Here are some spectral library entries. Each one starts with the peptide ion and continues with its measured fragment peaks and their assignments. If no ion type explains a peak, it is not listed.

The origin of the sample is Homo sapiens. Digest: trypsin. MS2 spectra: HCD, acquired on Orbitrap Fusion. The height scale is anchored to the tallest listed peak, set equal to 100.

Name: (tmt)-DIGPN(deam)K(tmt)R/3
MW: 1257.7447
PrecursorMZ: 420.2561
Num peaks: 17
112.087 3 imm R-17
158.092 3 y1-17
175.119 14 y1
230.170 46 intact tag
266.692 100 y2^2
324.206 3 y3^2
345.196 21 b1
364.218 2 y4-17^2
392.730 2 y5-17^2
430.285 5 a2
457.784 15 y6^2
487.307 2 a3
515.302 19 b3
515.350 2 y2-17
542.821 3 b6^2
630.375 5 y3-17
727.382 35 b5
Assignment confidence: 95%

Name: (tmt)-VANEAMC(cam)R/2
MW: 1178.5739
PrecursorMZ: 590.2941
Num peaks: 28
104.053 11 imm M
112.087 9 imm R-17
133.043 16 imm C(cam)
158.092 14 y1-17
175.119 58 y1
230.170 100 intact tag
292.078 6 internal MC(cam)
301.243 34 a1
318.122 42 y2-17
329.238 42 b1
335.149 5 y2
400.275 18 b2
449.163 13 y3-17
466.191 5 y3
514.318 19 b3
537.227 44 y4
581.290 7 p-18^2
581.783 21 p-17^2
615.366 18 a4
643.362 67 b4
666.270 7 y5
686.403 11 a5
714.399 85 b5
763.289 6 y6-17
780.314 20 y6
817.445 10 a6
845.439 65 b6
851.350 87 y7
Assignment confidence: 99%

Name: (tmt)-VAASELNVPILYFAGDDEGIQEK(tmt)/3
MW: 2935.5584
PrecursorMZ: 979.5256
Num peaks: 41
120.080 5 imm F
136.075 5 imm Y
183.149 14 internal PI-28
211.144 21 internal PI
219.112 2 internal FA
228.134 5 internal LN
230.170 15 intact tag
249.159 3 internal LY-28
277.154 3 internal LY
283.143 3 internal YF-28
311.138 4 internal YF
324.228 26 internal PIL
376.275 22 y1
382.176 3 internal YFA
400.275 3 b2
457.761 8 y6-18^2
471.314 5 b3
487.291 3 internal PILY
505.318 18 y2
558.345 4 b4
616.353 3 y3-17
633.376 32 y3
687.388 31 b5
746.461 6 y4
800.472 21 b6
803.482 27 y5
886.519 4 a7
914.515 82 b7
932.529 10 y6
985.590 6 a8
1013.583 100 b8
1047.551 12 y7
1162.576 9 y8
1201.593 6 y9-18
1219.600 46 y9
1223.722 11 b10
1290.640 25 y10
1336.807 10 b11
1437.711 17 y11
1600.763 9 y12
1923.999 3 y15
Assignment confidence: 99%

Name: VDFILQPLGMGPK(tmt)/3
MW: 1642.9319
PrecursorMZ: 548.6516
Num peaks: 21
104.053 16 imm M
120.081 37 imm F
215.102 16 b2
230.170 43 intact tag
237.168 44 y2^2
268.165 20 internal PLG
362.171 32 b3
376.186 17 internal DFI
376.275 100 y1
447.260 9 a4
473.328 79 y2
475.256 20 b4
489.272 12 internal DFIL
530.350 88 y3
588.341 10 b5
661.390 16 y4
716.396 19 b6
718.412 78 y5
764.431 19 y12-17^2
831.501 9 y6
928.548 16 y7
Assignment confidence: 99%

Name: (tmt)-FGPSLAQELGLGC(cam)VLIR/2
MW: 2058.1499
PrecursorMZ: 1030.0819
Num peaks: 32
175.119 47 y1
230.170 100 intact tag
349.244 26 a1
377.239 67 b1
434.260 46 b2
590.350 7 a4
618.347 23 b4
703.435 24 a5
713.418 7 b5-18
717.412 15 y6
731.431 33 b5
802.469 28 b6
887.515 31 y8
930.527 15 b7
931.523 18 b7 isotope
1000.605 24 y9
1001.603 29 y9 isotope
1021.577 25 p-17^2
1022.077 36 p-17^2 isotope
1059.567 33 b8
1129.639 15 y10
1130.640 20 y10 isotope
1172.652 15 b9
1173.654 22 b9 isotope
1229.674 19 b10
1230.671 23 b10 isotope
1257.708 16 y11
1328.727 23 y12
1342.759 8 b11
1441.826 7 y13
1625.911 12 y15
1682.932 21 y16
Assignment confidence: 99%